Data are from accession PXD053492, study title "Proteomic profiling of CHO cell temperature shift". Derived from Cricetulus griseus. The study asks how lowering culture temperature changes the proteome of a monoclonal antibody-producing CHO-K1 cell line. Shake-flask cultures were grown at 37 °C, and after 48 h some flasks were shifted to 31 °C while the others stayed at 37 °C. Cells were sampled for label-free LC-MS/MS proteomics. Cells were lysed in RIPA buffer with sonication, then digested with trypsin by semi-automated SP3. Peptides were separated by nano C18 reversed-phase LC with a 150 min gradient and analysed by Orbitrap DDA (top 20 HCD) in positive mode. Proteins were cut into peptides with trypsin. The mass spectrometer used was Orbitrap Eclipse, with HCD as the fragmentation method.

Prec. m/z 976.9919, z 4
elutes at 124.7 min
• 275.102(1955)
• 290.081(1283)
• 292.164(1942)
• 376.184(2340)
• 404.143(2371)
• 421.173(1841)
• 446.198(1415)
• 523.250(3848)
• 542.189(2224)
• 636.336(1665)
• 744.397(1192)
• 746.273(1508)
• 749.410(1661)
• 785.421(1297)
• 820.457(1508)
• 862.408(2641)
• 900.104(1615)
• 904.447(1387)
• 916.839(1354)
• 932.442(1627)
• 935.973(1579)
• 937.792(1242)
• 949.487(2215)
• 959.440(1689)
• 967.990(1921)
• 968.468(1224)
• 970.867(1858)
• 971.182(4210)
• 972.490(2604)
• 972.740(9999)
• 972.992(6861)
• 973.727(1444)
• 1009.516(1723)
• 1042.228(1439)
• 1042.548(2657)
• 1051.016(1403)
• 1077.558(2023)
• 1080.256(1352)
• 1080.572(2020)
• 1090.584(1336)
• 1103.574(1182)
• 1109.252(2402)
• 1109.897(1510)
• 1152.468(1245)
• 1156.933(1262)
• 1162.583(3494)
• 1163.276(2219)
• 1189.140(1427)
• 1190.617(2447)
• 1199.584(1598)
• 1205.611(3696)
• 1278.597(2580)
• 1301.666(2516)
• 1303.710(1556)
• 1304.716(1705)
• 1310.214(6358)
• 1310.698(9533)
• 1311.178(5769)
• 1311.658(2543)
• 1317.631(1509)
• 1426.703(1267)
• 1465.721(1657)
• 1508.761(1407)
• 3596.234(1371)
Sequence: QYEC[Carbamidomethyl]SIVDYKPNLDLLEQQHQLIQEALIFDNK - very likely
Modified residues: carbamidomethylation on C4
Elemental formula: C174H270N44O56S
Mass error: +0.8 ppm
Bonds covered: 13 of 31
Measured neutral mass: 3903.938 Da
Identified fragments: 376.184 is y3, 523.250 is y4, 636.336 is y5, 749.410 is y6, 820.457 is y7, 949.487 is y8, 1077.558 is y9, 1303.710 is y11, 1090.584 is y18++, 1310.214 is y22++, 970.867 is y24+++, 1042.228 is y26+++, 421.173 is b3, 1301.666 is y22-NH3++, 275.102 is b2-NH3, 404.143 is b3-NH3, 972.490 is precursor-H2O++++, 972.740 is precursor-NH3++++, 972.992 is precursor-NH3++++ 13C, 1304.716 is y11 13C